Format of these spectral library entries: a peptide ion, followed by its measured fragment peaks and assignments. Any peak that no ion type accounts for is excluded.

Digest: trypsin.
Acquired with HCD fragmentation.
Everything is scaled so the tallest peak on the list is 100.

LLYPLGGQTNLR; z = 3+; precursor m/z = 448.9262
136.076 ... 83 imm(Y)
175.119 ... 53 y1
199.181 ... 86 a2
227.176 ... 52 b2
288.203 ... 13 y2
372.229 ... 9 b3-H2O
390.238 ... 12 b3
402.246 ... 33 y3
431.228 ... 9 internal YPLG
487.291 ... 15 b4
503.293 ... 100 y4
614.325 ... 16 y5-NH3
631.353 ... 11 y5
727.385 ... 30 y7-H2O
728.373 ... 17 y7-NH3
745.395 ... 96 y7
840.467 ... 12 y8-H2O
858.477 ... 13 y8
Confidence: 99%

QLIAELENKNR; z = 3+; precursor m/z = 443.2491
102.055 ... 37 imm(E)
157.134 ... 43 internal IA-CO
173.092 ... 29 internal AE-CO
175.119 ... 71 y1
185.129 ... 35 internal IA
201.087 ... 47 internal AE
214.155 ... 38 a2
215.139 ... 40 internal EL-CO
224.139 ... 52 b2-H2O
225.123 ... 14 b2-NH3
243.133 ... 16 internal EL
266.153 ... 15 y4++
272.135 ... 11 y2-NH3
289.162 ... 36 y2
314.171 ... 18 internal IAE
321.669 ... 22 y5-H2O++
337.223 ... 23 b3-H2O
387.217 ... 58 y6++
408.260 ... 36 b4-H2O
417.257 ... 27 y3
437.246 ... 25 prec-H2O+++
451.738 ... 32 y7++
487.257 ... 91 y8++
514.275 ... 23 y4-NH3
531.299 ... 100 y4
537.303 ... 69 b5-H2O
543.800 ... 24 y9++
642.330 ... 15 y5-H2O
643.317 ... 15 y5-NH3
650.387 ... 20 b6-H2O
660.340 ... 97 y5
773.427 ... 70 y6
902.468 ... 31 y7
973.503 ... 23 y8
Confidence: 99%

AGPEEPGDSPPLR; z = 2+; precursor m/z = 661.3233
102.055 ... 3 imm(E)
175.119 ... 11 y1
226.119 ... 3 b3
284.124 ... 4 internal GPE
337.151 ... 8 b4-H2O
355.161 ... 3 b4
356.145 ... 27 internal PEE
413.167 ... 4 internal GPEE
419.725 ... 4 y8++
456.210 ... 3 a5
482.308 ... 9 y4
484.203 ... 3 b5
539.760 ... 8 y10-H2O++
569.342 ... 29 y5
597.290 ... 9 y11++
741.389 ... 3 y7
838.442 ... 100 y8
949.477 ... 3 y9-H2O
967.480 ... 16 y9
1078.512 ... 15 y10-H2O
1096.530 ... 4 y10
1193.578 ... 3 y11
Confidence: 99%

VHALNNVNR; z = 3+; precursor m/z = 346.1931
110.072 ... 38 imm(H)
112.088 ... 6 imm(R-NH3)
157.109 ... 3 y1-H2O
158.093 ... 13 y1-NH3
175.119 ... 54 y1
209.104 ... 12 internal HA
209.140 ... 6 a2
237.135 ... 58 b2
271.151 ... 4 y2-H2O
272.136 ... 56 y2-NH3
289.162 ... 100 y2
308.172 ... 79 b3
322.187 ... 4 internal HAL
388.231 ... 19 y3
421.256 ... 17 b4
485.246 ... 13 y4-NH3
502.276 ... 6 y4
535.300 ... 17 b5
632.317 ... 6 b6-NH3
649.343 ... 14 b6
Confidence: 99%